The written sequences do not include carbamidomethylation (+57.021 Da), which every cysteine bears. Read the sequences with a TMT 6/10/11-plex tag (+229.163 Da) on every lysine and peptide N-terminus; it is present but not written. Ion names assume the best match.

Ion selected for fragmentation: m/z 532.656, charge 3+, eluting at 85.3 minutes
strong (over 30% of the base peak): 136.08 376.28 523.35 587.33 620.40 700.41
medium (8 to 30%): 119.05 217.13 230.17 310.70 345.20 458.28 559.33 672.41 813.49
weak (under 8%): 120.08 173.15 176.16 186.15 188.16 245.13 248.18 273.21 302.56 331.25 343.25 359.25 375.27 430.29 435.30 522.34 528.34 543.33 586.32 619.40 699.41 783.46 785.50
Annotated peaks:
- y1 +K, 376.28
- y2 +F, 523.35
- y3 +P, 620.40
- y3^2+, 310.70
- y4 +Y, 783.46
- b1 +D, 345.20
- b2 +L, 458.28
- b3 +E, 587.33
- b4 +L, 700.41
- b5 +L, 813.49
- y1-NH3, 359.25
- a2, 430.29
- a3, 559.33
- a4, 672.41
- a5, 785.50
- PF-CO internal, 217.13
- PF internal, 245.13
- immonium F, 120.08
- immonium Y, 136.08
- tag ion, 230.17
Matches: {"DLELLYPFK": "almost certain"}
PTMs: only the fixed ones
Molecular formula: C72[13C]8H124N12[15N]2O19
Calculated mass: 1594.9376 Da
Intensity explained: 92%
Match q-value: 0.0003
From protein: Epoxide hydrolase 1 (Ephx1, Q9D379)
Position in protein: 278-286
Species: Mus musculus
Measured neutral mass: 1594.946 Da
Residues the ladder does not order: none

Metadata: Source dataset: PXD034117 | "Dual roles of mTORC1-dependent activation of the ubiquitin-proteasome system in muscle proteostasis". The material is from Mus musculus. Sample conditions: material: skeletal muscle. Enzyme: trypsin. Spectrometer: Q Exactive HF.